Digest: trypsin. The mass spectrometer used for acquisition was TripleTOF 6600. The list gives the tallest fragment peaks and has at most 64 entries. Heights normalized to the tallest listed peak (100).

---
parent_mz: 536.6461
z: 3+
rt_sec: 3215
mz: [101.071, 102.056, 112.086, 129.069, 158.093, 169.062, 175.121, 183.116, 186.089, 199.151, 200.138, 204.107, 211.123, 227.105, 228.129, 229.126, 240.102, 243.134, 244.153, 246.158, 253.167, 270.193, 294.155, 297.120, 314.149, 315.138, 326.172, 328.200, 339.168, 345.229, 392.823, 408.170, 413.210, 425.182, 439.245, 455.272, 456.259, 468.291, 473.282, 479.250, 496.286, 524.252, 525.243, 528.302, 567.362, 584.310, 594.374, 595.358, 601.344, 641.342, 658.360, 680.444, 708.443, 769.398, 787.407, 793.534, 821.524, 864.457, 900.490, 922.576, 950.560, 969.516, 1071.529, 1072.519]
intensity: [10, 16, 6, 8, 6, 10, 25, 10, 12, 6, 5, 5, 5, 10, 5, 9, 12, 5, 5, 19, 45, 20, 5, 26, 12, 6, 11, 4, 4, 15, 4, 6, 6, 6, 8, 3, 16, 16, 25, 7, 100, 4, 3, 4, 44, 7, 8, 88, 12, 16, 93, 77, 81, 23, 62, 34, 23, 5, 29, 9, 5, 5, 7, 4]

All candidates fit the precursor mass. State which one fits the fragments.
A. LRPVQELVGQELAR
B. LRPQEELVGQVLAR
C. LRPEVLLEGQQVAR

Answer C: LRPEVLLEGQQVAR. Matching the b and y ions to the spectrum gives 5 for A, 3 for B and 14 for C.

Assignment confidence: firm, 99%
Fragment assignments: 101.07 (imm Q); 102.06 (imm E); 112.09 (imm R-NH3); 158.09 (y(1)-NH3); 175.12 (y(1)); 186.09 (internal GQ); 227.11 (internal PE); 229.13 (y(2)-NH3); 243.13 (internal LE); 246.16 (y(2)); 253.17 (b(2)-NH3); 270.19 (b(2)); 314.15 (internal GQQ); 326.17 (internal PEV); 328.20 (y(3)-NH3); 345.23 (y(3)); 455.27 (y(4)-H2O); 456.26 (y(4)-NH3); 468.29 (a(4)); 473.28 (y(4)); 496.29 (b(4)); 567.36 (a(5)); 584.31 (y(5)-NH3); 595.36 (b(5)); 601.34 (y(5)); 641.34 (y(6)-NH3); 658.36 (y(6)); 680.44 (a(6)); 708.44 (b(6)); 769.40 (y(7)-H2O); 787.41 (y(7)); 793.53 (a(7)); 821.52 (b(7)); 900.49 (y(8)); 922.58 (a(8)); 950.56 (b(8))